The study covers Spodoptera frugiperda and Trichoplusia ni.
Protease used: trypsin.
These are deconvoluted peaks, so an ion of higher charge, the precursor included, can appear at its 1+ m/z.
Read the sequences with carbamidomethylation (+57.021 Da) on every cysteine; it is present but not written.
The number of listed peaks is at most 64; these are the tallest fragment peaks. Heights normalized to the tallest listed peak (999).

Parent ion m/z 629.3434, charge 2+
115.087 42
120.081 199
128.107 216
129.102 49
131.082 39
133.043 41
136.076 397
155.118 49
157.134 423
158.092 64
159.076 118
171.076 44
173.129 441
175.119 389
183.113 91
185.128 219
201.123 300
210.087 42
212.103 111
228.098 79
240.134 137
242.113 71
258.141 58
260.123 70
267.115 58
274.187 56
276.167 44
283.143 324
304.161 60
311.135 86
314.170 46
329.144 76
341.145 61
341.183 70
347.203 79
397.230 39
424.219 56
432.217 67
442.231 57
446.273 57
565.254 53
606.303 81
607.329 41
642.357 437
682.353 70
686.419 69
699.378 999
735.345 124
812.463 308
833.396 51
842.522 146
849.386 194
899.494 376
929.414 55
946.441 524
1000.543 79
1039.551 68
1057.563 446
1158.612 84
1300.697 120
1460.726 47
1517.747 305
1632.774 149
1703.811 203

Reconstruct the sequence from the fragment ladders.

The neutral mass of the precursor (m/z 629.3434, 2+) is 1256.672 Da.

y series (read from the C-terminus; start 19.018, water plus a proton):
y1 175.119: +156.101 = R
y2 304.161: +129.042 = E
y3 432.217: +128.056 = Q
y5 642.357: +210.140 = a gap that fits L/I + P (order open)
y6 699.378: +57.021 = G
y7 812.463: +113.085 = L/I
y8 899.494: +87.031 = S
y9 1000.543: +101.049 = T
y10 1057.563: +57.020 = G
y11 1158.612: +101.049 = T
Subtracting the last y ion from MH+: 99.07 = V

The b-ion series, read from the N-terminus, with a start of 1.007 (one proton):
b2 201.123: +200.116 = a gap that fits L/I + S, or T + V (order open)
b3 258.141: +57.018 = G

Reading, N- to C-terminus: VTGTSLG(210.140 Da)QER (unresolved stretches are given as masses). Any L could be I.

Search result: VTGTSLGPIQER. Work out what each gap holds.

210.140 Da is PI, whose residues add up to 210.137.
Peptide mass: 1256.672 Da (calculated).

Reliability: 99%
Annotation: 175.119 = y1 +R, 304.161 = y2 +E, 432.217 = y3 +Q, 642.357 = y5 +PI, 699.378 = y6 +G, 812.463 = y7 +L, 899.494 = y8 +S, 1000.543 = y9 +T, 1057.563 = y10 +G, 1158.612 = y11 +T, 201.123 = b2 +VT, 258.141 = b3 +G, 158.092 = y1-NH3, 682.353 = y6-NH3, 1039.551 = y10-H2O, 183.113 = b2-H2O, 240.134 = b3-H2O, 341.183 = b4-H2O, 173.129 = a2, 131.082 = int. TG-CO, 159.076 = int. TG, 242.113 = int. TGT-H2O, 260.123 = int. TGT